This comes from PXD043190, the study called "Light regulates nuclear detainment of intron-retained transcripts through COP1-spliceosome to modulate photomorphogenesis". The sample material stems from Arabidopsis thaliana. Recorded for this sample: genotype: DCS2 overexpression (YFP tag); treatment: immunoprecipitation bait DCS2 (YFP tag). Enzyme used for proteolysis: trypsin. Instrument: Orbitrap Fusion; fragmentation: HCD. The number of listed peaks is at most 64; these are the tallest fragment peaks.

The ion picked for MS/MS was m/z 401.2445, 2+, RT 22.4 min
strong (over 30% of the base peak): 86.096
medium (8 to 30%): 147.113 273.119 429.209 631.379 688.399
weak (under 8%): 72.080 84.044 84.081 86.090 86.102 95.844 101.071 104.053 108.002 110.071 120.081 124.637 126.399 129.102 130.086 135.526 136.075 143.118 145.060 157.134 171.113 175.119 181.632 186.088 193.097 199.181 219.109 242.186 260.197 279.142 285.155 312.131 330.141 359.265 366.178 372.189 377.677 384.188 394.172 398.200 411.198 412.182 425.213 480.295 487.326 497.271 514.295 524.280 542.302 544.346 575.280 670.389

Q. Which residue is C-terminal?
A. K = lysine.

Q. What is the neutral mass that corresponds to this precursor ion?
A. First m/z − 1.00728, then × 2: 800.474 Da.

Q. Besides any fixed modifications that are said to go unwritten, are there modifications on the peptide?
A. No, nothing to report.

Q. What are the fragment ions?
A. 147.11 = y1 | 260.20 = y2 | 359.27 = y3 | 487.33 = y4 | 544.35 = y5 | 631.38 = y6 | 688.40 = y7 | 171.11 = b2 | 129.10 = y1-H2O | 130.09 = y1-NH3 | 242.19 = y2-H2O | 670.39 = y7-H2O | 425.21 = b5-H2O | 524.28 = b6-H2O | 143.12 = a2 | 145.06 = internal GS | 186.09 = internal GQ | 273.12 = internal SGQ | 285.16 = internal GQV | 330.14 = internal GSGQ | 372.19 = internal SGQV | 72.08 = immonium V | 84.04 = immonium Q-NH3 | 84.08 = immonium K-NH3 | 86.10 = immonium L/I | 101.07 = immonium Q

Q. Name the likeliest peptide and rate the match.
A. LGSGQVIK, probability 0.99